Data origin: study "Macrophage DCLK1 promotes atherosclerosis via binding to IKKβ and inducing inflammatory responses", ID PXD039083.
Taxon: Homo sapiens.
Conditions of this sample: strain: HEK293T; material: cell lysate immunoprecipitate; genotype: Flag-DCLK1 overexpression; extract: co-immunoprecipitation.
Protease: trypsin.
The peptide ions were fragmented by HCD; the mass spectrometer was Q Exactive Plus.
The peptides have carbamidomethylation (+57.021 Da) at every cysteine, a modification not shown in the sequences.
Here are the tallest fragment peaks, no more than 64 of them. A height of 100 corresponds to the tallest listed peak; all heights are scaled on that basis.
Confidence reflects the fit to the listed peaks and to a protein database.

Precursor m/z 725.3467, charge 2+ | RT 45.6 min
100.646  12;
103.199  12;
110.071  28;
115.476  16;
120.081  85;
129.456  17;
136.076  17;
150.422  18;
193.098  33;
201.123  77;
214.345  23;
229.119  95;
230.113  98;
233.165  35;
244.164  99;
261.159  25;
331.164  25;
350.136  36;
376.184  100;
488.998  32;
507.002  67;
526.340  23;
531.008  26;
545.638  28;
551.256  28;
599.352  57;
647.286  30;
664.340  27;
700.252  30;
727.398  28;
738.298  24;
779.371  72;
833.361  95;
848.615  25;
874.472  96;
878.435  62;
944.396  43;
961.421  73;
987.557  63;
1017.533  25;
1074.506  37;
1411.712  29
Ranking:
1. DLFIQWCQDPK (confidence 99%)
Modifications: only the fixed ones
Precursor error: +2.1 ppm
Matched intensity: 39%
Bonds covered: 6 of 10
Species: Homo sapiens
Peaks accounted for: y2 244.164, y5 647.286, y6 833.361, y7 961.421, y8 1074.506, b2 229.119, b3 376.184, y7-NH3 944.396, a2 201.123, imm. F 120.081